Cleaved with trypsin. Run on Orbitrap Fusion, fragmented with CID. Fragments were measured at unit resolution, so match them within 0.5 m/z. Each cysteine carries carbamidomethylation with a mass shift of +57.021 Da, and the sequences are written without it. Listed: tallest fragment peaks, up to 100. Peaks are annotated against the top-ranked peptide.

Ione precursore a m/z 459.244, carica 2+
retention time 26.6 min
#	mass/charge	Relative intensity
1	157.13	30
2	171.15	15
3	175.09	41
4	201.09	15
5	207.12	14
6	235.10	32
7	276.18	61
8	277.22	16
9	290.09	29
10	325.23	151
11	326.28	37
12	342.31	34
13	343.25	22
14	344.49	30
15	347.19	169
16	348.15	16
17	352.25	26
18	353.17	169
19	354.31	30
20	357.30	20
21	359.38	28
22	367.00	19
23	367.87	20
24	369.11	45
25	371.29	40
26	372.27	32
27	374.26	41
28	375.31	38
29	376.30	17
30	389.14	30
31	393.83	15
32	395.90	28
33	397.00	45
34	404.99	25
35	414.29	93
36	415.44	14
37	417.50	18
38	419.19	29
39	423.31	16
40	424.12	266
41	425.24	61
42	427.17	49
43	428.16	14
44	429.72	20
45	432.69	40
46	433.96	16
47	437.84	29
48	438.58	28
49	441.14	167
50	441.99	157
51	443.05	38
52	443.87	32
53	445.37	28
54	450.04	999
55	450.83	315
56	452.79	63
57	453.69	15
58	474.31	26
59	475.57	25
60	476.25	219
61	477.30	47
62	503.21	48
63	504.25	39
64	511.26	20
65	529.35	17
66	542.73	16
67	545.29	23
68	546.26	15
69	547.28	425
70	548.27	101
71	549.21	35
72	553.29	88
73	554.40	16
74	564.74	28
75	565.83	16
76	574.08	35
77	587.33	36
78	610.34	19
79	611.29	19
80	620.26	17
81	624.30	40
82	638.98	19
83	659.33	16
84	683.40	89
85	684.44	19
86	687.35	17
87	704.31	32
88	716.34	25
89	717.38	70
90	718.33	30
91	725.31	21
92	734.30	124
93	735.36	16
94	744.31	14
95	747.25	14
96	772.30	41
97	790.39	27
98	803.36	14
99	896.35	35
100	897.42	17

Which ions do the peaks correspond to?
175.09,y1
276.18,y2
347.19,y3
476.25,y4
547.28,y5
717.38,y7
371.29,b4
157.13,y1-H2O
353.17,b4-H2O
424.12,b5-H2O
553.29,b6-H2O
624.30,b7-H2O
725.31,b8-H2O
414.29,a5
450.04,precursor-H2O^2
354.31,b4-H2O isotope
425.24,b5-H2O isotope
477.30,y4 isotope
548.27,y5 isotope
554.40,b6-H2O isotope
718.33,y7 isotope

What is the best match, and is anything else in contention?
{"EAGLAEATR": "very high"}

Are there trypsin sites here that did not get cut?
Zero missed sites.

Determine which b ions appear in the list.
b4.